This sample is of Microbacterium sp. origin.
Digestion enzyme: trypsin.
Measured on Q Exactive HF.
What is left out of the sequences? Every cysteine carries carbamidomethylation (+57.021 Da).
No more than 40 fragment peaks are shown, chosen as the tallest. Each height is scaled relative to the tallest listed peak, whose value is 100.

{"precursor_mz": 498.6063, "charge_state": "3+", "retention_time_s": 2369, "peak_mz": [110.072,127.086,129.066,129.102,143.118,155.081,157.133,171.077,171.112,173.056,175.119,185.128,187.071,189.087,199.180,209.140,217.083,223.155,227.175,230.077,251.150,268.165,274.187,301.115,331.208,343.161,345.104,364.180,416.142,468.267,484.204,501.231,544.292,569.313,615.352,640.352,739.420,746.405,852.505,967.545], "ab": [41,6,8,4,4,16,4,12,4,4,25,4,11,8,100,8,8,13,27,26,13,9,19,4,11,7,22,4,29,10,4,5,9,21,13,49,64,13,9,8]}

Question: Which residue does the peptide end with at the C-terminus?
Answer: Arginine, i.e. R.

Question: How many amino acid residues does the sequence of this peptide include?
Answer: 14 residues.

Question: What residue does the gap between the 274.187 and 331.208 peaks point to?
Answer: Here the gap is 57.021, a match for glycine (G) with its residue mass of 57.021.

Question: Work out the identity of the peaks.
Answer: 110.072 -> immonium H; 143.118 -> int(VA-CO); 157.133 -> int(LA-CO); 171.112 -> int(VA); 175.119 -> y1; 185.128 -> int(LA); 187.071 -> int(AD); 199.180 -> a2; 227.175 -> b2; 230.077 -> int(DN); 274.187 -> y2; 301.115 -> int(ADN); 331.208 -> y3; 343.161 -> int(NDI); 345.104 -> int(DND); 416.142 -> int(ADND); 468.267 -> y4; 569.313 -> y5; 640.352 -> y6; 739.420 -> y7; 852.505 -> y8

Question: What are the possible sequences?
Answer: LLADNDIVATHGVR - almost certain, 99%

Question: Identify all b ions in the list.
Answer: b2.

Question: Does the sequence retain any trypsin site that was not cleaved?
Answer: None were missed.

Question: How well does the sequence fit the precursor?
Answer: Against the calculated m/z of 498.6072, the error is -1.8 ppm.